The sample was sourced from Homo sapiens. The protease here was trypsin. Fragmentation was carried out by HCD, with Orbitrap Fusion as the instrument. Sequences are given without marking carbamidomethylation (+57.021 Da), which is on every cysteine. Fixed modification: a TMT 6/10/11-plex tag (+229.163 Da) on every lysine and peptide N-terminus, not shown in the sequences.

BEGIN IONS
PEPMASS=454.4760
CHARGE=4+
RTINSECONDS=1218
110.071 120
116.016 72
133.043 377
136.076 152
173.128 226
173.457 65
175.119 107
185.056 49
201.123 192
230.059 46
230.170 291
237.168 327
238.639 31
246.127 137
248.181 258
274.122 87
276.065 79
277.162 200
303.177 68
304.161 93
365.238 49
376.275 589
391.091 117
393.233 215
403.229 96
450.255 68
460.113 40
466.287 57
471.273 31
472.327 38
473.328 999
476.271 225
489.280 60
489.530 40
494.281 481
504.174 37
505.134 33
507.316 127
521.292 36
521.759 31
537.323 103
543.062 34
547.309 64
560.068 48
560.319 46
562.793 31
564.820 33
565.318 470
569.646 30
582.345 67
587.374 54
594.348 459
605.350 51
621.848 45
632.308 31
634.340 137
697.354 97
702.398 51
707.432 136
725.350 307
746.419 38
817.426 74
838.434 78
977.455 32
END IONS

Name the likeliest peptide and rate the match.
YTACLCDDNPK (99%)

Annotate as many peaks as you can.
133.043 immonium C(cam)
136.076 immonium Y
230.170 whole tag
237.168 y2++
246.127 internal CL-CO
274.122 internal CL
276.065 internal CD
365.238 a1
376.275 y1
391.091 internal CDD
393.233 b1
466.287 a2
473.328 y2
476.271 b2-H2O
494.281 b2
504.174 internal LCDD
505.134 internal CDDN
537.323 a3
547.309 b3-H2O
565.318 b3
587.374 y3
697.354 a4
702.398 y4
725.350 b4
817.426 y5
838.434 b5
977.455 y6

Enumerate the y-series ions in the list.
y1, y2, y3, y4, y5 and y6.

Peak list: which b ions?
b1, b2, b3, b4 and b5.

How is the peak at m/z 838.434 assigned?
Peak m/z 838.434 -> b5: the first 5 residues (YTACL), charge 1+.

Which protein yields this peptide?
Prolactin-inducible protein (PIP, P12273), residues 86 to 96.